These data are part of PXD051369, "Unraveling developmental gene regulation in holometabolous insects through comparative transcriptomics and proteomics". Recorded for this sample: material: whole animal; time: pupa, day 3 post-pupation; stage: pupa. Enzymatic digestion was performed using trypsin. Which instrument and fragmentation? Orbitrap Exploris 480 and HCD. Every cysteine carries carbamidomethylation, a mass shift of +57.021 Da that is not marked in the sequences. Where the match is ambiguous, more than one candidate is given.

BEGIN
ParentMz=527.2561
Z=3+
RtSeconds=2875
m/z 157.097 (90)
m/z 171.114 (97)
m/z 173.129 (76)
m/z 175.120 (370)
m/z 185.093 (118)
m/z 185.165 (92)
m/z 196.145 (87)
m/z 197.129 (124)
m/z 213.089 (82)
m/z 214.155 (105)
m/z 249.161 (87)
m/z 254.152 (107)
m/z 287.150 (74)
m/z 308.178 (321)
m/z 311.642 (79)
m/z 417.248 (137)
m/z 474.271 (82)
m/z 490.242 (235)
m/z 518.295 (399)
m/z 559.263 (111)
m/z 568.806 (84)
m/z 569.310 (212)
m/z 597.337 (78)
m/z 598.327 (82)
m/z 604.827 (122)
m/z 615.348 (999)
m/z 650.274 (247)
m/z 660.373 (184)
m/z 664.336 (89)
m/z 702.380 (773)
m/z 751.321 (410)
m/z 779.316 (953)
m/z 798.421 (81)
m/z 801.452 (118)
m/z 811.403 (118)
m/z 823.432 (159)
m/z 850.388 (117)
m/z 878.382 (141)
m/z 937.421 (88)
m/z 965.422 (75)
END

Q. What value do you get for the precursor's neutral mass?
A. It is 1578.746 Da, since (m/z − 1.00728) × 3 gives that value.

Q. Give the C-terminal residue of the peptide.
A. Arginine, symbol R.

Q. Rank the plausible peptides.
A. FRGECEVSPTLER (0.99)

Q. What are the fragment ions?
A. 615.348 [y5], 779.316 [b6], 702.380 [y6], 751.321 [a6], 518.295 [y4], 175.120 [y1], 308.178 [y5++], 650.274 [b5], 490.242 [b4], 878.382 [b7], 417.248 [y3], 185.093 [internal SP], 801.452 [y7], 850.388 [a7], 157.097 [internal SP-CO], 937.421 [a8], 598.327 [y5-NH3], 597.337 [y5-H2O], 965.422 [b8], 287.150 [b2-NH3]

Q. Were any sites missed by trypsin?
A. 1: after R2.